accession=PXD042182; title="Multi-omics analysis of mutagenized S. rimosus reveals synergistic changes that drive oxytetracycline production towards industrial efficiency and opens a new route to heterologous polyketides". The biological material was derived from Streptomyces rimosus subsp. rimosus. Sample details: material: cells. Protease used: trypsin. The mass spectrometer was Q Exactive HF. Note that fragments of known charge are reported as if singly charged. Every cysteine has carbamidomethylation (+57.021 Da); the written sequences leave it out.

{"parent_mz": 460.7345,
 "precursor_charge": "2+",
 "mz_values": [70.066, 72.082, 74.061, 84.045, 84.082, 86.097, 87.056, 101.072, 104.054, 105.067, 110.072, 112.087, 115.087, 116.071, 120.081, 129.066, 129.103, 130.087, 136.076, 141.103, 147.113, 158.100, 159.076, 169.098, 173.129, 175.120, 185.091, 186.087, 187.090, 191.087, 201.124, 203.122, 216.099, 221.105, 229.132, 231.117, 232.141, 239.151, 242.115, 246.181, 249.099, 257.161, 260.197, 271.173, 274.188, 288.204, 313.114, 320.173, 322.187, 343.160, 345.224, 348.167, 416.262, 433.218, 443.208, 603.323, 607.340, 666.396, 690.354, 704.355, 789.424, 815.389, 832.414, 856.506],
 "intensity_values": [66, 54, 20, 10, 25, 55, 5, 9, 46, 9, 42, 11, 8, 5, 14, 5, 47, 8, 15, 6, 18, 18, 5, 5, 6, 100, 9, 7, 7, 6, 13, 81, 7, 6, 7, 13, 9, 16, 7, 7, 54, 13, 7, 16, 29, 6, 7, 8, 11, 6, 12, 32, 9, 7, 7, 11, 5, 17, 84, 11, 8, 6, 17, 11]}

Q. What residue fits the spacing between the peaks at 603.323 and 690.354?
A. The gap equals 87.031 and corresponds to serine (S), which has a residue mass of 87.032.

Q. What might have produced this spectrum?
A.
  MVSGLNGSR: 0.98

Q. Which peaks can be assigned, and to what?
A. imm(V) (72.082), imm(L/I) (86.097), imm(N) (87.056), imm(M) (104.054), imm(R-17) (112.087), y1 (175.120), a2 (203.122), b2 (231.117), y4 (433.218), y6 (603.323), y7 (690.354), y8 (789.424)

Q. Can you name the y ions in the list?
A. y1, y4, y6, y7 and y8.